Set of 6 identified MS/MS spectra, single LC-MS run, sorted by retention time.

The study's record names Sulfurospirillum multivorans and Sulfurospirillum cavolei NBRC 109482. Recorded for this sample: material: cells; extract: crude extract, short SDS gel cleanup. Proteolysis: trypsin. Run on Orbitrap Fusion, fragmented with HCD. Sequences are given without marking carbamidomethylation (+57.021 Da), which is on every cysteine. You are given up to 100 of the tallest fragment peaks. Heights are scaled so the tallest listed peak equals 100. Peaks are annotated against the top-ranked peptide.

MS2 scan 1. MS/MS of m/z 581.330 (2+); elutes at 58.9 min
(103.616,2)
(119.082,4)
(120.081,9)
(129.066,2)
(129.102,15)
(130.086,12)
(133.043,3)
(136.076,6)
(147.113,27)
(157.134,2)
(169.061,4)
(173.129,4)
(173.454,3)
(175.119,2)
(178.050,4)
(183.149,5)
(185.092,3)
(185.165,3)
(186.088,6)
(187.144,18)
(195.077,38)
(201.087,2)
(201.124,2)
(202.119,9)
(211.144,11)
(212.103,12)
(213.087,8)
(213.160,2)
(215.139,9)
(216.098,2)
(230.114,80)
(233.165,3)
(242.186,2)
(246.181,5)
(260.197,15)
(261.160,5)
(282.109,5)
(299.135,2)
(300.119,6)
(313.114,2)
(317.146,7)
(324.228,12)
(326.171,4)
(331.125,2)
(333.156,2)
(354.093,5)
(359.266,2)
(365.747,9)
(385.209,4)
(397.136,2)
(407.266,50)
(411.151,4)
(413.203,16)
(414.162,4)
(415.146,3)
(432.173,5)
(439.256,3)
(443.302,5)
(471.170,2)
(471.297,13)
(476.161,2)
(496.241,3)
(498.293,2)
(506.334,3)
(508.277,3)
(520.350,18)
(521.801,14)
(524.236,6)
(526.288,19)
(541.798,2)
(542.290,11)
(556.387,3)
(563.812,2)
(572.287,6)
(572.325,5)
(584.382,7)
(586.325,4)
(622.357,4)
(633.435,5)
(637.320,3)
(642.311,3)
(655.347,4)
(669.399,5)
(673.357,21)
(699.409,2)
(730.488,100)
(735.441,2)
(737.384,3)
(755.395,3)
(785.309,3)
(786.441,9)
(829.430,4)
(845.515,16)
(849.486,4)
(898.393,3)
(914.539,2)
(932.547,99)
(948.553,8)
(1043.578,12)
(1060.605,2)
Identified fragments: 120.081 imm(F), 129.102 y1-H2O, 130.086 y1-NH3, 147.113 y1, 183.149 int. PL-CO, 202.119 a2, 211.144 int. PL, 212.103 b2-H2O, 213.087 b2-NH3, 216.098 int. QS, 230.114 b2, 233.165 int. IF-CO, 242.186 y2-H2O, 260.197 y2, 261.160 int. IF, 299.135 b3-H2O, 300.119 b3-NH3, 313.114 int. QSD-H2O, 317.146 b3, 324.228 int. PLI, 326.171 int. DPL, 331.125 int. QSD, 365.747 y6++, 407.266 y3, 413.203 int. SDPL, 414.162 b4-H2O, 415.146 b4-NH3, 432.173 b4, 439.256 int. DPLI, 471.297 int. PLIF, 520.350 y4, 521.801 y9-H2O++, 572.325 prec-H2O++, 584.382 int. PLIFL, 633.435 y5, 642.311 b6, 730.488 y6, 737.384 b7-H2O, 755.395 b7, 845.515 y7, 914.539 y8-H2O, 932.547 y8, 1043.578 y9-NH3, 1060.605 y9
Possible sequences: {"TQSDPLIFLK": "confident"}
Formula: C54H88N12O16 | Matched intensity: 68% | Backbone bonds with an ion: 9 of 9 | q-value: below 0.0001

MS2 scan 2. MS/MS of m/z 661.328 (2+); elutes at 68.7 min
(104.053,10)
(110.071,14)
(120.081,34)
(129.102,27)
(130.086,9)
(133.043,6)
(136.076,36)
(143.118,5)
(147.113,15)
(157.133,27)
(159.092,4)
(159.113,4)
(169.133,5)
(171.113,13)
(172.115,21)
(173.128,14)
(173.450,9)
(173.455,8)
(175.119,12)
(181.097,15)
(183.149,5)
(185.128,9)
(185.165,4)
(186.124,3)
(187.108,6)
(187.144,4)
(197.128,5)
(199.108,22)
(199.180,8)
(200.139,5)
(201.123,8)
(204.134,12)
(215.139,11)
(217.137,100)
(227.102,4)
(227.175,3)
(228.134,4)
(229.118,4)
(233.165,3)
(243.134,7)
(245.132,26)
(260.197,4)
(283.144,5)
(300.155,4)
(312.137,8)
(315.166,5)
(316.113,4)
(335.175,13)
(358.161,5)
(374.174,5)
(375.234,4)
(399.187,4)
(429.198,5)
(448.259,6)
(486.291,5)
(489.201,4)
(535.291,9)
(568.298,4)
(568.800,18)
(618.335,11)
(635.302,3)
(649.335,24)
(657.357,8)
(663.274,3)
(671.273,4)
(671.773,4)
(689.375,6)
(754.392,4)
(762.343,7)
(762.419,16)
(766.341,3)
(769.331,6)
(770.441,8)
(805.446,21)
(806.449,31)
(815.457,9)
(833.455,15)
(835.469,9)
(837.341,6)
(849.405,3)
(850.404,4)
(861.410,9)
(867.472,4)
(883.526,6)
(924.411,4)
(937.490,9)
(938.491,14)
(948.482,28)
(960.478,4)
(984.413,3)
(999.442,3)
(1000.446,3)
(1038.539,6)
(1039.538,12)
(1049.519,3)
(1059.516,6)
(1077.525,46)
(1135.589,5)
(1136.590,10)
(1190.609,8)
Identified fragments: 104.053 imm(M), 129.102 y1-H2O, 130.086 y1-NH3, 147.113 y1, 186.124 y2-H2O, 187.108 y2-NH3, 204.134 y2, 217.137 a2, 245.132 b2, 300.155 int. DAI, 315.166 int. INS, 316.113 int. EDA, 335.175 y3, 358.161 int. LED, 374.174 b3, 429.198 int. LEDA, 448.259 y4, 489.201 b4, 535.291 y5, 649.335 y6, 762.419 y7, 833.455 y8, 948.482 y9, 1059.516 y10-H2O, 1077.525 y10, 1190.609 y11
Possible sequences: {"MLEDAINSLMGK": "confident"}
Formula: C55H96N14O19S2 | Matched intensity: 39% | Backbone bonds with an ion: 11 of 11 | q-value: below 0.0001

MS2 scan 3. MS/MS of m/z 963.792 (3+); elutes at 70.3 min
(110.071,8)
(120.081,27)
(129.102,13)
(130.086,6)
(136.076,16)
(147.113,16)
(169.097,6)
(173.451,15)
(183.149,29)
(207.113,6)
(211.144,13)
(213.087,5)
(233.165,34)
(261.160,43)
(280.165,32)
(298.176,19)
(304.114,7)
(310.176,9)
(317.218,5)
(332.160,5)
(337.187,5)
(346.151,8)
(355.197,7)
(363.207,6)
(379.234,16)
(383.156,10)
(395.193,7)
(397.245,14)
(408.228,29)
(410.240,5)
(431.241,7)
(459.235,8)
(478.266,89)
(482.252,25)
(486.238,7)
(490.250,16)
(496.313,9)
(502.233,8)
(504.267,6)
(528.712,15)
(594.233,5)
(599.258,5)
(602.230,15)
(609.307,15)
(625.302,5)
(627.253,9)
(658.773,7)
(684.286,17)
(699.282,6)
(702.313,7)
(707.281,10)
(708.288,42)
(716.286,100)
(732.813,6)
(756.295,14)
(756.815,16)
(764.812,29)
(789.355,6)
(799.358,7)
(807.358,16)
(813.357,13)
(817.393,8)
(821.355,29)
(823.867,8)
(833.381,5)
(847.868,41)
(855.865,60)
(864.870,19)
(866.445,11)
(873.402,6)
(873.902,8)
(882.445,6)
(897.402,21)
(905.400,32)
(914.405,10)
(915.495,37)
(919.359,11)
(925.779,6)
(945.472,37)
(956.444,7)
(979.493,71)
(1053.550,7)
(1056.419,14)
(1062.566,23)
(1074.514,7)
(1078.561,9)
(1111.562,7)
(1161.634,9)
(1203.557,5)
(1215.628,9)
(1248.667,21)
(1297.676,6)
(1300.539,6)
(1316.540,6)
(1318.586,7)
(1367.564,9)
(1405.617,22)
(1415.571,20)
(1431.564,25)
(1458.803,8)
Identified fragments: 110.071 imm(H), 129.102 y1-H2O, 130.086 y1-NH3, 136.076 imm(Y), 147.113 y1, 169.097 int. PA, 183.149 int. PI-CO, 211.144 int. PI, 213.087 int. DP, 280.165 int. PIS-H2O, 298.176 int. PIS, 304.114 b3, 310.176 y2, 332.160 int. PAY, 355.197 int. PGSI, 397.245 int. PISV, 478.266 y4, 482.252 y9++, 486.238 int. PGSIM, 496.313 int. PISVV, 528.712 b8++, 599.258 a5, 602.230 b9++, 609.307 y5, 627.253 b5, 658.773 b10++, 707.281 b11-H2O++, 716.286 b11++, 756.295 b6, 764.812 b12++, 821.355 b13++, 855.865 b14-H2O++, 864.870 b14++, 866.445 y8, 905.400 b15-H2O++, 914.405 b15++, 919.359 b7, 1056.419 b8, 1062.566 y10, 1161.634 y11, 1248.667 y12, 1316.540 b10, 1367.564 b11-CH4SO, 1431.564 b11, 1458.803 y14
Possible sequences: {"TSDWHEYHM[+15.9949]LDPISVVPGSIMPAYK": "confident"}
Formula: C131H193N31O39S2 | Matched intensity: 52% | Backbone bonds with an ion: 18 of 24 | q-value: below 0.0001

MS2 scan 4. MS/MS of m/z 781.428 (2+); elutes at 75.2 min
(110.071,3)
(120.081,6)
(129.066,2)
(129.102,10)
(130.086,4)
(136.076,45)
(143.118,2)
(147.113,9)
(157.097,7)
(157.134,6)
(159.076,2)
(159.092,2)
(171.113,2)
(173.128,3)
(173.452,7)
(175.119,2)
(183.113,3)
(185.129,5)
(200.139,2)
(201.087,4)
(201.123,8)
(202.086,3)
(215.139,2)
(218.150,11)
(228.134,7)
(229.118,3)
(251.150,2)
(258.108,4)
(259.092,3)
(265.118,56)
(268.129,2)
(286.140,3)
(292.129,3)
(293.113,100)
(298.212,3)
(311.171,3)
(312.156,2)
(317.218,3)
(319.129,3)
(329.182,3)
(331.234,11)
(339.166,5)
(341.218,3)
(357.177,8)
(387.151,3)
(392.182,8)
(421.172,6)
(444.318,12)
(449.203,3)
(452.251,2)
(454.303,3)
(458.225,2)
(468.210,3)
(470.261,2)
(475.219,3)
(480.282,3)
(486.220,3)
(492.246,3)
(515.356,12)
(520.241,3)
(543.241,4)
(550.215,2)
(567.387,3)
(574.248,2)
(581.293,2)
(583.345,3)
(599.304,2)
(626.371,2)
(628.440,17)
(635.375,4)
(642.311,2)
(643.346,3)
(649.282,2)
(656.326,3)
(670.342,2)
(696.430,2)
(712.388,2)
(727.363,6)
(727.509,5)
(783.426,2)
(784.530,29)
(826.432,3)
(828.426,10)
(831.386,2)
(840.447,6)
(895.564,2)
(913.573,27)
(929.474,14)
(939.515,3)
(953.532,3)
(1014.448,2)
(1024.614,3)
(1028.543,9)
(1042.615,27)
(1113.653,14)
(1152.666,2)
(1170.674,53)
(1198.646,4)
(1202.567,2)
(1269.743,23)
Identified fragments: 129.066 int. GA, 129.102 y1-H2O, 130.086 y1-NH3, 136.076 imm(Y), 147.113 y1, 157.097 int. VG, 157.134 int. LA-CO, 185.129 int. LA, 200.139 y2-H2O, 201.087 int. AE, 201.123 y2-NH3, 218.150 y2, 228.134 int. VGA, 229.118 int. EV, 258.108 int. GAE, 259.092 int. EE, 265.118 a2, 268.129 int. EVG-H2O, 286.140 int. EVG, 293.113 b2, 298.212 int. LAL, 331.234 y3, 341.218 int. GVLA, 357.177 int. EVGA, 387.151 int. GAEE, 392.182 b3, 444.318 y4, 449.203 b4, 492.246 a5, 515.356 y5, 520.241 b5, 626.371 y13-H2O++, 628.440 y6, 635.375 y13++, 649.282 b6, 727.509 y7, 784.530 y8, 895.564 y9-H2O, 913.573 y9, 1042.615 y10, 1113.653 y11, 1152.666 y12-H2O, 1170.674 y12, 1269.743 y13
Possible sequences: {"YEVGAEEGVLALLAK": "confident"}
Formula: C71H116N16O23 | Matched intensity: 75% | Backbone bonds with an ion: 13 of 14 | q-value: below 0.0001

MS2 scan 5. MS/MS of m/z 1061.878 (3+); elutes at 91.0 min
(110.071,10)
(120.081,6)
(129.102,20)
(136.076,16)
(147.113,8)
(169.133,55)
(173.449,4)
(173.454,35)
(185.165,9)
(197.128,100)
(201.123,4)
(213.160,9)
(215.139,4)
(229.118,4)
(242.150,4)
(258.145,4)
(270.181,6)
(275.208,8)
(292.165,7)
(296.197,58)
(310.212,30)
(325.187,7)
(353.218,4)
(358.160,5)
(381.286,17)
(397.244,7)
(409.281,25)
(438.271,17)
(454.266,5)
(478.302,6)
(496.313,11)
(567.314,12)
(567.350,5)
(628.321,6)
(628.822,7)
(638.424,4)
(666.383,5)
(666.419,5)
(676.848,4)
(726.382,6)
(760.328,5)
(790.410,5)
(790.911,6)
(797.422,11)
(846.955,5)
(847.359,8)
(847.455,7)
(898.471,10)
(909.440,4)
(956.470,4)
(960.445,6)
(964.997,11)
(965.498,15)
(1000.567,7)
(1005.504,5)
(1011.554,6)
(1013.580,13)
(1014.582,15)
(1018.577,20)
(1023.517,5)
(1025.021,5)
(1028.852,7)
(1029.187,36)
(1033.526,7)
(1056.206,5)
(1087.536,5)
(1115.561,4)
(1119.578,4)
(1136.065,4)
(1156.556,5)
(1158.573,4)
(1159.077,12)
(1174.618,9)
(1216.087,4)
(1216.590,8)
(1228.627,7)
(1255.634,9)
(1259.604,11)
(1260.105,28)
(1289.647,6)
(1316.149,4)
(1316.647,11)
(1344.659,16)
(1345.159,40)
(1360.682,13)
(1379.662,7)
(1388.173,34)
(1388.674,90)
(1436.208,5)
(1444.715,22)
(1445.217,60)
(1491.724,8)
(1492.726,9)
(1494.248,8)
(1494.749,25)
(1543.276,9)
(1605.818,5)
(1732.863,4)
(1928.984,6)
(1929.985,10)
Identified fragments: 110.071 imm(H), 129.102 y1-H2O, 136.076 imm(Y), 147.113 y1, 169.133 a2, 185.165 int. VI-CO, 197.128 b2, 201.123 int. IS, 213.160 int. VI, 215.139 int. LT, 229.118 int. VE, 242.150 int. QL, 258.145 int. ISG, 275.208 y2, 292.165 int. YK, 296.197 b3, 310.212 int. PVI, 325.187 int. PVQ, 381.286 a4, 397.244 int. PVIS, 409.281 b4, 438.271 y3, 454.266 int. PVISG, 478.302 b5-H2O, 496.313 b5, 567.314 y4, 567.350 int. PVISGL, 628.321 b12++, 628.822 b12++ 13C, 638.424 a7, 666.383 y5, 666.419 b7, 676.848 b13++, 726.382 b14++, 790.410 b15++, 790.911 b15++ 13C, 797.422 y6, 846.955 b16++, 847.455 b16++ 13C, 898.471 y7, 964.997 y16++, 965.498 y16++ 13C, 1005.504 b19++, 1011.554 y8, 1025.021 y17-NH3++, 1028.852 y27+++, 1033.526 y17++, 1056.206 prec-NH3+++, 1158.573 y19++, 1174.618 y9, 1216.087 y20++, 1216.590 y20++ 13C, 1255.634 b12, 1289.647 y10, 1316.149 y22++, 1316.647 y22++ 13C, 1344.659 y23++, 1345.159 y23++ 13C, 1360.682 y11, 1379.662 y24-NH3++, 1388.173 y24++, 1388.674 y24++ 13C, 1436.208 y25-NH3++, 1444.715 y25++, 1445.217 y25++ 13C, 1491.724 y12, 1492.726 y12 13C, 1494.248 y26++, 1494.749 y26++ 13C, 1732.863 y14, 1928.984 y16, 1929.985 y16 13C
Possible sequences: {"VPVISGLSDSYHPVQLMADYLTMVEYKK": "confident"}
Formula: C145H227N33O43S2 | Matched intensity: 78% | Backbone bonds with an ion: 26 of 27 | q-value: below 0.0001

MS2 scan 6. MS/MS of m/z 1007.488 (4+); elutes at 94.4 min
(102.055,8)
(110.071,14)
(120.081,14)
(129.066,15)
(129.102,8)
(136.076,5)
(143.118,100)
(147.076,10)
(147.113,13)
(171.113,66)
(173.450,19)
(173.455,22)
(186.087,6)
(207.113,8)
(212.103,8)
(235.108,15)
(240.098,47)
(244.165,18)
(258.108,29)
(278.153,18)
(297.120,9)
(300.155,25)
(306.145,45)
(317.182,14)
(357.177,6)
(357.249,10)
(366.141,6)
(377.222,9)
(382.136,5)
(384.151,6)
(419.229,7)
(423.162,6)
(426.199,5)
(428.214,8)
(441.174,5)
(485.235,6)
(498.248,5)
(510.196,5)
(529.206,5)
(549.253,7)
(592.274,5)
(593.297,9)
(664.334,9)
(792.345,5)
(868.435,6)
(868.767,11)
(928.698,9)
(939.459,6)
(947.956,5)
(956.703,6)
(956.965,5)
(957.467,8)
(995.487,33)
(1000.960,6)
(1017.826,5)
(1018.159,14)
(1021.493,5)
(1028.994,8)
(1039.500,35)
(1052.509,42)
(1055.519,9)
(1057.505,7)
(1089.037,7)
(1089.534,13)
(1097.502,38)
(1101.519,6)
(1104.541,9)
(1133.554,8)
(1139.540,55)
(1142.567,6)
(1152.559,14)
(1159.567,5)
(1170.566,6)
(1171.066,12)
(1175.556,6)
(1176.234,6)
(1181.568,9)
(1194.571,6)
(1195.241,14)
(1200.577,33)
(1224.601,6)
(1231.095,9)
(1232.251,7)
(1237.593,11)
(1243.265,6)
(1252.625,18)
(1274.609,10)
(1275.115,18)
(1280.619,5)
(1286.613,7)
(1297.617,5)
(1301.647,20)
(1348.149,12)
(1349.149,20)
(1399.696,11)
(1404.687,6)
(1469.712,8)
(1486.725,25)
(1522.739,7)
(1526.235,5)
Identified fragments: 102.055 imm(E), 110.071 imm(H), 120.081 imm(F), 129.102 y1-H2O, 136.076 imm(Y), 143.118 a2, 147.113 y1, 171.113 b2, 186.087 int. QG, 207.113 int. SF-CO, 235.108 int. SF, 240.098 int. EQ-H2O, 258.108 int. EQ, 278.153 y2, 300.155 b3, 306.145 int. SFA, 357.177 int. LNE, 377.222 y3, 382.136 int. EDH, 428.214 b4, 485.235 b5, 498.248 y9++, 592.274 int. PEDHL, 593.297 y5, 664.334 y6, 995.487 y9, 1017.826 y27+++, 1018.159 y27+++ 13C, 1039.500 y19++, 1052.509 y10, 1055.519 y28+++, 1089.037 y20++, 1089.534 y20++ 13C, 1104.541 y29+++, 1133.554 y30+++, 1139.540 y11, 1152.559 y31+++, 1170.566 y21++, 1171.066 y21++ 13C, 1181.568 y32+++, 1200.577 y33+++, 1243.265 y34+++, 1252.625 y12, 1274.609 y23++, 1275.115 y23++ 13C, 1348.149 y24++, 1399.696 y13, 1404.687 y25++, 1469.712 y14-NH3, 1486.725 y14, 1526.235 y27++
Possible sequences: {"GIEQGSGSFLNEIFAHYVPEDHLSFLSGPSFASEVMK": "confident"}
Formula: C183H268N44O57S | Matched intensity: 67% | Backbone bonds with an ion: 26 of 36 | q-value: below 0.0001